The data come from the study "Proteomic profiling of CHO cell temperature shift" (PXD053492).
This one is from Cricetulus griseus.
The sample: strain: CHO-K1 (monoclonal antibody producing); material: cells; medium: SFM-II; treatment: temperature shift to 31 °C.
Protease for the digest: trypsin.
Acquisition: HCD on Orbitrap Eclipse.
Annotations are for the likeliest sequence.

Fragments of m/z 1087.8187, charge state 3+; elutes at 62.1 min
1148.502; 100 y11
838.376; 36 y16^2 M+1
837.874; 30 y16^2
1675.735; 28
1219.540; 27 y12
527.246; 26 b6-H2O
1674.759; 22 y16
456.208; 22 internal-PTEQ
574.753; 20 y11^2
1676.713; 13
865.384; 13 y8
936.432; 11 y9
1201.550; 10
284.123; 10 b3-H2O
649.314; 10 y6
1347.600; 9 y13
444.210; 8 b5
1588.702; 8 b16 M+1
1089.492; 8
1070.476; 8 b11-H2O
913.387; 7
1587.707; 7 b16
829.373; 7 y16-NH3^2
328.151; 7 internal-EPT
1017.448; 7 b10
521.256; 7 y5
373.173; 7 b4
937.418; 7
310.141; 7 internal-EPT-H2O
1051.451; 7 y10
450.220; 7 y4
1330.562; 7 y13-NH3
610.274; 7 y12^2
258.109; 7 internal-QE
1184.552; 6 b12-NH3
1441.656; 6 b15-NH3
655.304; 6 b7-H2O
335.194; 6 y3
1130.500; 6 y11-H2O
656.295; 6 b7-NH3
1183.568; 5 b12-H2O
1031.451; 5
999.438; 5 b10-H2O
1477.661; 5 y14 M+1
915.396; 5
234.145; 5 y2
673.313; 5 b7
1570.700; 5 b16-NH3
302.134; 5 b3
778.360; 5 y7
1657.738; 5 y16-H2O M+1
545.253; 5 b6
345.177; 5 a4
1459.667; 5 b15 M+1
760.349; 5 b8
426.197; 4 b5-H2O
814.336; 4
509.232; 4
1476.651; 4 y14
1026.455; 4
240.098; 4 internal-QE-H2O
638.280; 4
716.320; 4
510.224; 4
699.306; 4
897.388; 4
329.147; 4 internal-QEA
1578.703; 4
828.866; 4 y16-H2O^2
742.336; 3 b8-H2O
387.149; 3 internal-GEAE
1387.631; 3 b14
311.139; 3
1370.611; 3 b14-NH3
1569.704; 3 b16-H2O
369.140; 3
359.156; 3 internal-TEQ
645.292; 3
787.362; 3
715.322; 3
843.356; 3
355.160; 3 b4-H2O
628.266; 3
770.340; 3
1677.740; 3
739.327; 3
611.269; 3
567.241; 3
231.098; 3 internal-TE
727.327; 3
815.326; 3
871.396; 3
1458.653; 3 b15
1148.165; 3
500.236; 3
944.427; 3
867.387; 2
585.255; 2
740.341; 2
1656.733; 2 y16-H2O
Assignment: ATEAATQSQEALGEAEPTEQAPDASEQADTSK
Probability: 0.99
Theoretical neutral mass: 3260.4440 Da
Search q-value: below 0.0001
Neutral mass: 3260.434 Da